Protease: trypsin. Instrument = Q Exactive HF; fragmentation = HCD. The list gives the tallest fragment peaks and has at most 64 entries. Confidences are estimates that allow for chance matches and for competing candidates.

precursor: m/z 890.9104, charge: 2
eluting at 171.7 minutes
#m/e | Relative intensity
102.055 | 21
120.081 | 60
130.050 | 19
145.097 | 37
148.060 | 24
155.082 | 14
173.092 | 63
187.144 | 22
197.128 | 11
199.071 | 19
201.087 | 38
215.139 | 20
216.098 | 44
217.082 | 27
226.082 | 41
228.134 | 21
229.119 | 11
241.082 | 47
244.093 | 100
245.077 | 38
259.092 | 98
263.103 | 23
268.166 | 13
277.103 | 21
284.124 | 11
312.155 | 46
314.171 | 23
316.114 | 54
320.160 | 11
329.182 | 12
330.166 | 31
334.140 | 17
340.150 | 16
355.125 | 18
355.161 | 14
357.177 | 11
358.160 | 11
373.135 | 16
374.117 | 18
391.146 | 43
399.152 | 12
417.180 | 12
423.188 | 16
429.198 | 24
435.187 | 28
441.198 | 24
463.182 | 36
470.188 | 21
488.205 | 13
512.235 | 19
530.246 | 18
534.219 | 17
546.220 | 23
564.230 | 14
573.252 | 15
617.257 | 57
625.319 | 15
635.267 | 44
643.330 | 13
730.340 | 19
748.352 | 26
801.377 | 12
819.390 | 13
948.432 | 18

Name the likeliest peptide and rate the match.
TAFDEAIAELDTLNEE (very strong, 99%)

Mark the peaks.
244.093	internal NE
259.092	y2-H2O
173.092	b2
120.081	imm F
617.257	b6-H2O
316.114	internal DEA
312.155	internal LDT-H2O
635.267	b6
216.098	internal NE-CO
391.146	y3
226.082	internal NE-H2O
245.077	internal DE
201.087	internal EA
145.097	a2
463.182	internal AFDE
330.166	internal LDT
435.187	b4
217.082	internal DT
748.352	b7
429.198	internal DEAI
148.060	y1
263.103	internal FD
314.171	internal EAI
546.220	b5-H2O
187.144	internal TL-CO
277.103	y2
228.134	internal LN
102.055	imm E
215.139	internal TL
199.071	internal DT-H2O
130.050	y1-H2O
730.340	b7-H2O
948.432	b9
374.117	y3-NH3
334.140	internal AFD
373.135	y3-H2O
340.150	internal ELD-H2O
155.082	b2-H2O
564.230	b5
819.390	b8
801.377	b8-H2O
417.180	b4-H2O
329.182	internal TLN
357.177	internal LNE
358.160	internal ELD
320.160	b3
197.128	internal TL-H2O
229.119	internal LD

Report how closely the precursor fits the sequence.
The computed m/z is 890.9098; the error is therefore +0.7 ppm.

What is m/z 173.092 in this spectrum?
That peak, m/z 173.092, is b2: the first 2 residues (TA), charge 1+.

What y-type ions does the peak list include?
y1, y2 and y3.